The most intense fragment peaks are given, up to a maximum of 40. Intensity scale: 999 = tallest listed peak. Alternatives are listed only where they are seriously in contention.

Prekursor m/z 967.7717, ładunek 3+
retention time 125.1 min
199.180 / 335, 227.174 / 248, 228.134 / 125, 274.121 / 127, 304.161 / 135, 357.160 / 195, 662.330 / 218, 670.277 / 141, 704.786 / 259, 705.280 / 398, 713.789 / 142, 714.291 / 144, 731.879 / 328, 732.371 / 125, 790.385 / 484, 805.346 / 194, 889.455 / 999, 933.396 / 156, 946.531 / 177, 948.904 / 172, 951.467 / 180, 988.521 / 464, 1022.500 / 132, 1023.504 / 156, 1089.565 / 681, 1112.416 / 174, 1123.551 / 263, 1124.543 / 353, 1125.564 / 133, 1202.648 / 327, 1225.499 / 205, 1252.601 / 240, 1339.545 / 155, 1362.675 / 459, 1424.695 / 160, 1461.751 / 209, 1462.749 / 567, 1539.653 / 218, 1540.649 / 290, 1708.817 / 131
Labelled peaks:
y7: 889.455
y9: 1089.565
y6: 790.385
y8: 988.521
y11: 1362.675
b12-NH3^2: 705.280
y10: 1202.648
b13 isotope: 1540.649
b12-H2O^2: 704.786
y5: 662.330
b13: 1539.653
b10: 1225.499
b9: 1112.416
b16-NH3^2: 948.904
b11: 1339.545
b12^2 isotope: 714.291
b12^2: 713.789
b11^2: 670.277
y2: 304.161
int. LC(+57.02): 274.121
int. IN: 228.134
Call: MGFC(+57.02)TDREDINSLC(+57.02)LTVVQNLMER (confidence 90%)
Modifications: carbamidomethylation on C4 and carbamidomethylation on C14; Calculated mass: 2900.3289 Da; Measured neutral mass: 2900.293 Da

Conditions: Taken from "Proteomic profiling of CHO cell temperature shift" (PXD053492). The analysed material came from Cricetulus griseus. Cells were lysed in RIPA buffer with sonication, then digested with trypsin by semi-automated SP3. Peptides were separated by nano C18 reversed-phase LC with a 150 min gradient and analysed by Orbitrap DDA (top 20 HCD) in positive mode. Sample details: strain: CHO-K1 (monoclonal antibody producing); material: cells; medium: SFM-II; treatment: 37 °C (no shift). The digesting enzyme was trypsin. The peptide ions were fragmented by HCD; the mass spectrometer was Orbitrap Eclipse.